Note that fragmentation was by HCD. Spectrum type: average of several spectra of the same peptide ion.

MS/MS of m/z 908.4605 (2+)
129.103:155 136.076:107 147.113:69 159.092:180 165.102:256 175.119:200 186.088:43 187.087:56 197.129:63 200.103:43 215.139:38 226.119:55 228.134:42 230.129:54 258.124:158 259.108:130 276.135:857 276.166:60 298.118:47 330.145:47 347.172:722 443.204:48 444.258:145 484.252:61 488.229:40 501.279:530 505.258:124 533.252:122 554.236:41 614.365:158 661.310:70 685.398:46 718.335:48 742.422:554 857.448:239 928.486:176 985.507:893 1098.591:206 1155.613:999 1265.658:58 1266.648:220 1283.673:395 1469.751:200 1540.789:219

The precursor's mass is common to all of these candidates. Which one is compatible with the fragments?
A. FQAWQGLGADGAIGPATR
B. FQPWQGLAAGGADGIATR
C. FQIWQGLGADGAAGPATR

It's A: FQAWQGLGADGAIGPATR.

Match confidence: confident
Peak annotations:
175.12 y1
276.17 y2
444.26 y4
501.28 y5
614.37 y6
685.40 y7
742.42 y8
857.45 y9
928.49 y10
985.51 y11
1098.59 y12
1155.61 y13
1283.67 y14
276.14 b2
347.17 b3
533.25 b4
661.31 b5
718.34 b6
484.25 y5-NH3
1265.66 y14-H2O
1266.65 y14-NH3
258.12 b2-H2O
259.11 b2-NH3
330.15 b3-NH3
505.26 a4
186.09 internal QG
200.10 internal QA
226.12 internal GPA
228.13 internal GLG
443.20 internal AWQG
159.09 Imm-W